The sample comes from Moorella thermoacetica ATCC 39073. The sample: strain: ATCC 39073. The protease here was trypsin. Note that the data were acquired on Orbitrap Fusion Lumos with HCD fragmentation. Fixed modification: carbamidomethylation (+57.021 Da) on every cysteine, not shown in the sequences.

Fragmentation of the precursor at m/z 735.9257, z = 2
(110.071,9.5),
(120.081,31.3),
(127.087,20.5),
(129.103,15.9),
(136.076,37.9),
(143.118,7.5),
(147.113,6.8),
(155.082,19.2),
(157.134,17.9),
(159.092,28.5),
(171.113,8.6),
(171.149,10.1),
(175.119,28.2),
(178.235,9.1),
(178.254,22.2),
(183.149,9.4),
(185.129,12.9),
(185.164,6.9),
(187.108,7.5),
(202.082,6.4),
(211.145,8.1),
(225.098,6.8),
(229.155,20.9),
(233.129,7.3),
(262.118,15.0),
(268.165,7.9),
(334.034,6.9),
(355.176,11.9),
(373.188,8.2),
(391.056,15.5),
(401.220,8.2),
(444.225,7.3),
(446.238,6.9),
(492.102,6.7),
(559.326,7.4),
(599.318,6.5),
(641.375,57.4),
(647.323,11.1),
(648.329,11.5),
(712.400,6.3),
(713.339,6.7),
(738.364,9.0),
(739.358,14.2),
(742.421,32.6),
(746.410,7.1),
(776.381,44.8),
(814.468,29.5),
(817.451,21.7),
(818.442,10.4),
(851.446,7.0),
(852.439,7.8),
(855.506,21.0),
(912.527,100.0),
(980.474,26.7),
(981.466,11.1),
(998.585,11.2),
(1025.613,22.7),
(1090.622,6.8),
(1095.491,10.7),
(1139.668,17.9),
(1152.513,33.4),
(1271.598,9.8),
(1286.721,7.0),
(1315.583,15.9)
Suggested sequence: ALFNLGLTPGQLAR
Conf.: almost certain, 99%
PTMs: none | Formula: C67H111N19O18 | Monoisotopic mass: 1469.8354 Da | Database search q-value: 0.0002 | Source protein: 4-diphosphocytidyl-2-C-methyl-D-erythritol kinase (ispE, Q2RMC8) | Position in protein: 114-127 | Protein's organism: Moorella thermoacetica | Peptide ends: one end was not made by the enzyme
Fragment matches: 175.119 y1, 641.375 y6, 742.421 y7, 855.506 y8, 912.527 y9, 1025.613 y10, 1286.721 y12, 185.129 b2, 446.238 b4, 559.326 b5, 599.318 b6-NH3, 712.400 b7-NH3, 157.134 a2, 120.081 Imm-F